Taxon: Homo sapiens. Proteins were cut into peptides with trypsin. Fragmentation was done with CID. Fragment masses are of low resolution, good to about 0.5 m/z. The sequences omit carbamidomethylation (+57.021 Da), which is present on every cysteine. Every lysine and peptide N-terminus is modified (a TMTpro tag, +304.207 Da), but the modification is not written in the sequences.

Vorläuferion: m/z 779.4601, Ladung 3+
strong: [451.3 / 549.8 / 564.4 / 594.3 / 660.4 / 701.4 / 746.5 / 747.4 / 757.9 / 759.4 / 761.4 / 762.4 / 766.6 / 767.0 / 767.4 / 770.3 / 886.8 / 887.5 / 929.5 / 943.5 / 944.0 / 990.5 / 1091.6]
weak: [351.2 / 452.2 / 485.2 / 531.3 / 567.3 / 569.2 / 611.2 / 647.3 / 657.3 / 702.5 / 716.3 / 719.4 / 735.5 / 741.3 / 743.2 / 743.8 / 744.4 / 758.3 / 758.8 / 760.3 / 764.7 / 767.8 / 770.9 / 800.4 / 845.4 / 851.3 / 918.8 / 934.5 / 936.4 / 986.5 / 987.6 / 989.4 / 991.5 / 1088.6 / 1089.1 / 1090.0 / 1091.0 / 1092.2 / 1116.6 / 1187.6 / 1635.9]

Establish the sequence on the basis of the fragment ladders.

The neutral mass of the precursor (m/z 779.4601, 3+) is 2335.358 Da.

y fragments, read from the C-terminus, starting with one water and one proton (19.018):
y1 451.3: +432.3 = K(+304.21)
y2 564.4: +113.1 = L/I
y3 701.4: +137.0 = H
y4 800.4: +99.0 = V
y5 929.5: +129.1 = E
y6 986.5: +57.0 = G
Last y ion to whole peptide (MH+): 1349.9 = residues left unassigned

b fragments, read from the N-terminus, starting with one proton (1.007):
b2 531.3: +530.3 = a mass that would fit E + P, or L/I + L/I, after taking off the terminal +304.21
b3 660.4: +129.1 = E
b 1116.6: +456.2 = residues left unassigned
b 1187.6: +71.0 = A
b 1635.9: +448.3 = residues left unassigned
MH+ - H2O - last b ion: 682.5 = residues left unassigned

Across the two ladders, b 1187.6 to the complement of y 986.5: 163.3 = Y

These steps get as far as [530.3 Da]E[456.2 Da]AYGEVHLK, leaving the gaps open. L is written for L/I.

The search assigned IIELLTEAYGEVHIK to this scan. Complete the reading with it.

- [+304.2071]-II: calculated 530.375, observed 530.3
- LLTE: calculated 456.258, observed 456.2
Calculated mass 2335.365 Da; observed 2335.358 Da.

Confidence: firm, 99%
Assignments: {"351.2": "y3++", "451.3": "y1+", "452.2": "y1+ 13C", "531.3": "b2+", "549.8": "b7-H2O++", "564.4": "y2+", "594.3": "b8++", "611.2": "y8++", "660.4": "b3+", "701.4": "y3+", "702.5": "y3+ 13C", "800.4": "y4+", "886.8": "b13++", "929.5": "y5+", "934.5": "b14-H2O++", "943.5": "b14++", "986.5": "y6+", "1116.6": "b7+", "1187.6": "b8+", "1635.9": "b12+"}